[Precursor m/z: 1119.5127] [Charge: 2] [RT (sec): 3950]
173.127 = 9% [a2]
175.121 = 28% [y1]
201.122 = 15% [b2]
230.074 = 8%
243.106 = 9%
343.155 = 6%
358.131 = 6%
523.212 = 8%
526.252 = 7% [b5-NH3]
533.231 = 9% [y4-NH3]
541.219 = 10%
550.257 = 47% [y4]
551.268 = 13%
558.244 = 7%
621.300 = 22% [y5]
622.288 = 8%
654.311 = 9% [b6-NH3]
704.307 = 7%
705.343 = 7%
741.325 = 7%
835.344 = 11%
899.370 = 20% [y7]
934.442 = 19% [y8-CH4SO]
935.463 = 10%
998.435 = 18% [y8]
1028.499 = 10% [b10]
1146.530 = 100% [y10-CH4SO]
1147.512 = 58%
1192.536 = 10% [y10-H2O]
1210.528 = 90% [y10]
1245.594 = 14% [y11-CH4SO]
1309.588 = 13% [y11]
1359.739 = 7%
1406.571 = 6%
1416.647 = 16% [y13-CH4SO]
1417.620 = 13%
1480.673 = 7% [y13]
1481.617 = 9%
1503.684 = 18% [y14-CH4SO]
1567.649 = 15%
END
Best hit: LSLDNQSGNVPDVMM(+15.99)APYDR
Certainty: toss-up
Lower-ranked matches: LSLDNQSGNVPDVM(+15.99)MAPYDR [toss-up]
The fragments leave the site open.
Source protein: Maltooligosaccharide ABC transporter solute-binding lipoprotein (malX, P59213) | Location: 85-104 | Species: Streptococcus pneumoniae

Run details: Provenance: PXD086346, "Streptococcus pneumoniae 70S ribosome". The biological material was derived from Streptococcus pneumoniae TIGR4. Conditions of this sample: strain: TIGR4; material: purified 70S ribosome; extract: in-gel trypsin digest, three gel slices. Peptides were generated by digestion with trypsin. Recorded on Q Exactive HF.